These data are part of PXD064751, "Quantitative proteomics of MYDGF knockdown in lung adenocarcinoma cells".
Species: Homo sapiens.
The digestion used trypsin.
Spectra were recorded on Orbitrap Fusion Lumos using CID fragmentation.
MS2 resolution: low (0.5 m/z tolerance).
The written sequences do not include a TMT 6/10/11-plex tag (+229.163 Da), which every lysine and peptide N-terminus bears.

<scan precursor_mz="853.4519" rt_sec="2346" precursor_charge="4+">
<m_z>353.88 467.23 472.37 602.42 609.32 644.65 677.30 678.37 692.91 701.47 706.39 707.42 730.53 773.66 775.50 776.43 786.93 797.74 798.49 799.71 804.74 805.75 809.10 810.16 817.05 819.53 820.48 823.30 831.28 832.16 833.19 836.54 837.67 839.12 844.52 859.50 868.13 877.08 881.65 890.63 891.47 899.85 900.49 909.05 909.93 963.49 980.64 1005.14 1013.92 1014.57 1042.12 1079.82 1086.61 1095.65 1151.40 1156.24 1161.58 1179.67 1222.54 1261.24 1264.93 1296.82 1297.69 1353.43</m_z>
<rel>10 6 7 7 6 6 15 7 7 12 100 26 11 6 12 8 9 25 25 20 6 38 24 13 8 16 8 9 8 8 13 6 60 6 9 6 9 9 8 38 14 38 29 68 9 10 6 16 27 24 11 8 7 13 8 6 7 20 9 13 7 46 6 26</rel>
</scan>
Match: TTGIVM[Oxidation]DSGDGVTHTVPIYE[Dehydrated]GYALPHAILR
Probability: 0.85
Chemical formula: C150[13C]4H241N38[15N]O46S | Monoisotopic mass: 3409.7543 Da | Matched intensity: 57% | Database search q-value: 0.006 | Precursor neutral mass: 3409.778 Da | Residues the ladder does not order: T1-I4, M6-D7, S8-D10, G11-H14, P17-I18, Y19-E20, A27-I28, L29-R30
Fragment annotation: 353.88 -> y6++, 472.37 -> y4+, 602.42 -> b4+, 609.32 -> y5+, 692.91 -> y12++, 701.47 -> b5+, 706.39 -> y6+, 707.42 -> y6+ 13C, 730.53 -> y20+++, 809.10 -> b14++, 817.05 -> y23+++, 819.53 -> y7+, 820.48 -> y7+ 13C, 859.50 -> b15++, 890.63 -> y8+, 891.47 -> y8+ 13C, 899.85 -> b16-H2O++, 909.05 -> b16++, 963.49 -> b7+, 980.64 -> b26+++, 1005.14 -> b18-H2O++, 1013.92 -> b18++, 1042.12 -> b28+++, 1151.40 -> b20++, 1179.67 -> b21++, 1222.54 -> b10+, 1261.24 -> b22++, 1296.82 -> b23++, 1353.43 -> b24++